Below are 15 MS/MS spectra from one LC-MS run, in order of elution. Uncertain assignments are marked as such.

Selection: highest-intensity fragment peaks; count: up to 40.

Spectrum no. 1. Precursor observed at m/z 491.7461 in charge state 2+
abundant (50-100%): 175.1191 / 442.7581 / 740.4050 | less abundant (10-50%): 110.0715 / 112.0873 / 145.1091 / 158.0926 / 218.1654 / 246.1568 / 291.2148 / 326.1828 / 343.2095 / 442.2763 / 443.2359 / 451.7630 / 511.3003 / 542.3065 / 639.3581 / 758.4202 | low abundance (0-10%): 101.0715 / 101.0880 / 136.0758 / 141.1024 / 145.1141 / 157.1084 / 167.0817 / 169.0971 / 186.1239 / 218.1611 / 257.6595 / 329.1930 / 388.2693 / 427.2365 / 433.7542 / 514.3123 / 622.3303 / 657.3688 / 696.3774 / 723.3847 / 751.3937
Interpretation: (+144.10)-TQS(+79.97)VPAR
Confidence: high, 85%
Close rivals: (+144.10)-T(+79.97)QSVPAR [very low, 10%]
From protein: RAS protein activator like-3 (Rasal3, Q8C2K5); Residues whose order the peaks leave open: Q2-S3, P5-A6
Peak annotations (best match): 101.0715 Imm-Q, 112.0873 Imm-R-NH3, 141.1024 internal PA-CO, 145.1091 intact tag, 157.1084 y1-H2O, 158.0926 y1-NH3, 169.0971 internal PA, 175.1191 y1, 218.1611 a1, 246.1568 b1, 326.1828 y3-NH3, 343.2095 y3, 442.2763 y4, 442.7581 prec-H3PO4++, 443.2359 b3-H3PO4, 511.3003 y5-H3PO4, 542.3065 b4-H3PO4, 639.3581 b5-H3PO4

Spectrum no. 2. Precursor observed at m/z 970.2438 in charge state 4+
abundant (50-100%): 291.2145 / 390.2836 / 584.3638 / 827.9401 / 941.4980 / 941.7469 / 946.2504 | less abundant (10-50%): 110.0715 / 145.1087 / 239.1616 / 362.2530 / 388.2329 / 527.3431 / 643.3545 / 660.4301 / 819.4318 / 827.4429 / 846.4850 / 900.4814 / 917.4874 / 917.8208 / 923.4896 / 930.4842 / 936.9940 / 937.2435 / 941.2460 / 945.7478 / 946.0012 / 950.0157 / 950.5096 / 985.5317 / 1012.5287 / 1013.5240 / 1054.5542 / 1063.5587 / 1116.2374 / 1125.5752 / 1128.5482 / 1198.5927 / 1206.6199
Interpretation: not identified

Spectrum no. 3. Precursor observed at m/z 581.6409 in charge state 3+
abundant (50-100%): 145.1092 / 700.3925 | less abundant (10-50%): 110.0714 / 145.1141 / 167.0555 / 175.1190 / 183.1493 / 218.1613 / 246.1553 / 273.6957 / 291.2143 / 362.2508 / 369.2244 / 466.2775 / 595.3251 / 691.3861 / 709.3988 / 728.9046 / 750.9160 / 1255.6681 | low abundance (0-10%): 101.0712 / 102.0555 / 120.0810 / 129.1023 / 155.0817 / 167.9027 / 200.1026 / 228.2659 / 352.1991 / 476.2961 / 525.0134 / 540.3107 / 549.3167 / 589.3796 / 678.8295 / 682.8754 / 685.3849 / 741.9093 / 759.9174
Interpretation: (+144.10)-TPLS(+79.97)NSRSSLNAK(+144.10)
Confidence: very low, 30%
Close rivals: (+144.10)-TPLSNS(+79.97)RSSLNAK(+144.10) [very low, 20%]; (+144.10)-TPLSNSRS(+79.97)SLNAK(+144.10) [very low, 20%]; (+144.10)-TPLSNSRSS(+79.97)LNAK(+144.10) [very low, 20%]
From protein: A-type voltage-gated potassium channel KCND2 (Kcnd2, Q9Z0V2)
Peak annotations (best match): 145.1092 intact tag, 218.1613 a1, 246.1553 b1, 291.2143 y1, 362.2508 y2, 476.2961 y3, 589.3796 y4, 595.3251 y10-H3PO4++, 700.3925 y12-H3PO4++

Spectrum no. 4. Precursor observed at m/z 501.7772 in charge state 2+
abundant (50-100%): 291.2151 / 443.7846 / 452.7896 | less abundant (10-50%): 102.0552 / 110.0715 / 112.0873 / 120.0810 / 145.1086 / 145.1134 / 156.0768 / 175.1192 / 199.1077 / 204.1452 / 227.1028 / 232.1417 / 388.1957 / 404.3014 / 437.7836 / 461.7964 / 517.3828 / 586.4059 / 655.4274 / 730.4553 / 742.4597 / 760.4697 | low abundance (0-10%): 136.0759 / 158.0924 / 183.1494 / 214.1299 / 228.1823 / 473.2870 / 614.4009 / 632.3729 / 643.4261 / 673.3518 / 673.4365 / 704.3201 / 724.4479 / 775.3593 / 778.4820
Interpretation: (+144.10)-GQEAQLGR
Confidence: moderate, 75%
Peak annotations: 102.0552 Imm-E, 112.0873 Imm-R-NH3, 145.1086 intact tag, 158.0924 y1-NH3, 175.1192 y1, 214.1299 y2-H2O, 232.1417 y2, 473.2870 y4, 673.3518 y6

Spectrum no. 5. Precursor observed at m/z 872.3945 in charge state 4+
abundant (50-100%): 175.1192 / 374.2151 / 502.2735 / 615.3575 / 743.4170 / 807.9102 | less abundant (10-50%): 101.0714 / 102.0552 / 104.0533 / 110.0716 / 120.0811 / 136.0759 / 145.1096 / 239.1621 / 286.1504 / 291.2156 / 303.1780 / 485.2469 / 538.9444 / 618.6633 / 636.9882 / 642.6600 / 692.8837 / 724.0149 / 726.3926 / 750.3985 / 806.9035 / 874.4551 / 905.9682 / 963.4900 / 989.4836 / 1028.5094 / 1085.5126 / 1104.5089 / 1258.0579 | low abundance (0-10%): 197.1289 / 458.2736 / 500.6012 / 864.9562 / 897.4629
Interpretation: unidentified

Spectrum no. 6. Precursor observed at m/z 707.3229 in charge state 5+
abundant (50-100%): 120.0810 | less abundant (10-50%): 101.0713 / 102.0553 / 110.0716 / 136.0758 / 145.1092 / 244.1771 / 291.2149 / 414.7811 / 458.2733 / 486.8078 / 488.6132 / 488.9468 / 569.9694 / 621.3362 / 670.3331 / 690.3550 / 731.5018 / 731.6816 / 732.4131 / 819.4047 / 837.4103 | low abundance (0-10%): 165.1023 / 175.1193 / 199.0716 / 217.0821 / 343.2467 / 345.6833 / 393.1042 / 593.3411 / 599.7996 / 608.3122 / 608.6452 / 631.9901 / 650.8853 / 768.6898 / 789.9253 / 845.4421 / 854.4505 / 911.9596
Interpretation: no peptide assigned

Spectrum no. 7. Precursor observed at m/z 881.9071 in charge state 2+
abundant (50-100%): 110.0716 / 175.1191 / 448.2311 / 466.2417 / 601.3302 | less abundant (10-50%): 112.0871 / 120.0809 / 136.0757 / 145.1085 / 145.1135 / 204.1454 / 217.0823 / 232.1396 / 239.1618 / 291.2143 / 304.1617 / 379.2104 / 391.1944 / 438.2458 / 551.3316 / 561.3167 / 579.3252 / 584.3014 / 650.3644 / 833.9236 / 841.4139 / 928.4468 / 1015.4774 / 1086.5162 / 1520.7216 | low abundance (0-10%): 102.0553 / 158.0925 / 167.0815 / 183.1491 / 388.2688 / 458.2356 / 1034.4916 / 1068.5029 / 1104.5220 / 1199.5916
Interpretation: (+144.10)-C(+57.02)VC(+57.02)VC(+57.02)VIS(+79.97)LC(+57.02)IR
Confidence: low, 45%
Peak annotations: 112.0871 Imm-R-NH3, 145.1085 intact tag, 158.0925 y1-NH3, 175.1191 y1, 448.2311 y3, 561.3167 y4, 841.4139 y6, 1104.5220 b8-H3PO4, 1199.5916 y9

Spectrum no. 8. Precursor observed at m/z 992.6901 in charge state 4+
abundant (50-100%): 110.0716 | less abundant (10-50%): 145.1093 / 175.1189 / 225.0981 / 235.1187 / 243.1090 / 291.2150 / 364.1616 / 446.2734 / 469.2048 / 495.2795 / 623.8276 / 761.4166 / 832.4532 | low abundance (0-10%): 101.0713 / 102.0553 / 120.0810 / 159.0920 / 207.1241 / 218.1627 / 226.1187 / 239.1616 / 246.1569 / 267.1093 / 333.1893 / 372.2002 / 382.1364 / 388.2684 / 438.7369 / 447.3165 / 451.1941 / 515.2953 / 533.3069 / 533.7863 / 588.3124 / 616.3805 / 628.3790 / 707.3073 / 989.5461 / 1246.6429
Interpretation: unassigned

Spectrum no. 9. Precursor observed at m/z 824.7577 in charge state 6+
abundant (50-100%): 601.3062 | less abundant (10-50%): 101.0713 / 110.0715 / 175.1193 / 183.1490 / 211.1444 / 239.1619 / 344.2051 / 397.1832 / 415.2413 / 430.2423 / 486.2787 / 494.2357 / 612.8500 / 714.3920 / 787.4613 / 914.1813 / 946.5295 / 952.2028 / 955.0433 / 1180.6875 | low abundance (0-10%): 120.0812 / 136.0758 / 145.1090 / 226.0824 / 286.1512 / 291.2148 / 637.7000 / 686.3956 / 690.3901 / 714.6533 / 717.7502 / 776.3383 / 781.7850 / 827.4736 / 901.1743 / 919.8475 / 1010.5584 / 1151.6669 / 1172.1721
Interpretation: no peptide assigned

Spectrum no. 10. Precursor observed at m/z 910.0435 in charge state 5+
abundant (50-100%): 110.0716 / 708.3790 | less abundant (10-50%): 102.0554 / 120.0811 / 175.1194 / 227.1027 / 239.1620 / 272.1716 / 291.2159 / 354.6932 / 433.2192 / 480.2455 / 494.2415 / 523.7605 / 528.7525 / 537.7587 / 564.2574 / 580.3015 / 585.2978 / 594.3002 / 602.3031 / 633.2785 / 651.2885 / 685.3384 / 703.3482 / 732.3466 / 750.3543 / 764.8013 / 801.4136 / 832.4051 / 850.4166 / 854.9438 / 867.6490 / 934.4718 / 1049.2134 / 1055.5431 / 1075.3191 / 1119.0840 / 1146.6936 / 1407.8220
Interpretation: unidentified

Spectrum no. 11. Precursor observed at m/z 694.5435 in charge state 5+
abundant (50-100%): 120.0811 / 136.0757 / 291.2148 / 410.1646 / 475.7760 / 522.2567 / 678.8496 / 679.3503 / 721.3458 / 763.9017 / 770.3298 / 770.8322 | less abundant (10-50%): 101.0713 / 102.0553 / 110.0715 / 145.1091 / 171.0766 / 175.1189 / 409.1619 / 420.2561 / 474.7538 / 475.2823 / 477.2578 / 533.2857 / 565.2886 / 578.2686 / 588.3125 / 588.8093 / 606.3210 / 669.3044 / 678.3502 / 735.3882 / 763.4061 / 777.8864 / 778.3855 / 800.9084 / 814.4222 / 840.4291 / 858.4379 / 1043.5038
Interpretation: no peptide assigned

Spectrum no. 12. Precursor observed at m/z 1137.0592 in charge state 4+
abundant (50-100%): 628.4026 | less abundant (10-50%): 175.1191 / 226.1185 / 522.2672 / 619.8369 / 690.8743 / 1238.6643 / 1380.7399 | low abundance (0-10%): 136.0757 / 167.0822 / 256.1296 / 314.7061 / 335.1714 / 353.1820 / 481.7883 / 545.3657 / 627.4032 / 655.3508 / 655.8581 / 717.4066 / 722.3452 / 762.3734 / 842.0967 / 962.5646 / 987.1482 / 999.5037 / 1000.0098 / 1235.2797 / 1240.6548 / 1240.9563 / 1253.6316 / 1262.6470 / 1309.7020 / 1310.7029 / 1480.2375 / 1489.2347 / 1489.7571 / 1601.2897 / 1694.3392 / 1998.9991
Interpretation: no confident match

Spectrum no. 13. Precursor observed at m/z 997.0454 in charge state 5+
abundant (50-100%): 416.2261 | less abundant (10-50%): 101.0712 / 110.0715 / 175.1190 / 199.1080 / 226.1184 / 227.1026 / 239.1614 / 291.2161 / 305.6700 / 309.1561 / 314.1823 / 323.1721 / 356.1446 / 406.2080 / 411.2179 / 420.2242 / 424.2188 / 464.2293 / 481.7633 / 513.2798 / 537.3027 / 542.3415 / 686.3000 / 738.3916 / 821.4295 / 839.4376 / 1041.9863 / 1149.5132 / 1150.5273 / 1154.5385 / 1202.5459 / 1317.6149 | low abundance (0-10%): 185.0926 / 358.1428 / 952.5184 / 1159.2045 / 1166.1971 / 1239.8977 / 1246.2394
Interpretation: not identified

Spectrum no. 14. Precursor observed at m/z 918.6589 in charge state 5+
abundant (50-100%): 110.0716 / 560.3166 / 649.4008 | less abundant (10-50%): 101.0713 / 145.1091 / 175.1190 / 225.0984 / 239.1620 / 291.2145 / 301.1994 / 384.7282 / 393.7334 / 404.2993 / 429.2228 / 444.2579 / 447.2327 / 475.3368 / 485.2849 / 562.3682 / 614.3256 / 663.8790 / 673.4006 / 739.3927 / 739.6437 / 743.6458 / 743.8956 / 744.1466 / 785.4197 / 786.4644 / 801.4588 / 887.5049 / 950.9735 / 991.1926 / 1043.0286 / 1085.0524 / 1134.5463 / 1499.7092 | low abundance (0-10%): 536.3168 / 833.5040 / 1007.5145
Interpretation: unassigned

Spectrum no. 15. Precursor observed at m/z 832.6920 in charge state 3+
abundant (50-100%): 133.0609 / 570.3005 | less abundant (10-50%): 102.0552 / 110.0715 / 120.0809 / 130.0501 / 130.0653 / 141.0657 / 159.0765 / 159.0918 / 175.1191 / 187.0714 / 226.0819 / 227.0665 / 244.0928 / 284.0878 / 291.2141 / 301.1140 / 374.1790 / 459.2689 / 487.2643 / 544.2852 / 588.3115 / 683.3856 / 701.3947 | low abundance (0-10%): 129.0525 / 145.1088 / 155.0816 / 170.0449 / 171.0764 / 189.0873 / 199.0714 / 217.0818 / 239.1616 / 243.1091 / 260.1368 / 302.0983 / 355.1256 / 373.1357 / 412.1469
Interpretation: not identified

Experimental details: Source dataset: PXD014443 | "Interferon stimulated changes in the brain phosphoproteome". Species of origin: Mus musculus. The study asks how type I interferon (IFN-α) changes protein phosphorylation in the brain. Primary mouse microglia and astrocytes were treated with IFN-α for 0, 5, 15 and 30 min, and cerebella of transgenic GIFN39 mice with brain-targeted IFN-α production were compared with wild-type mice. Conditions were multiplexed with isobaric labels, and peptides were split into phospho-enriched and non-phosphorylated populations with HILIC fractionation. Conditions of this sample: material: primary astrocytes; extract: singly phosphorylated peptides; fraction: 2. Proteolysis: trypsin. Run on Q Exactive.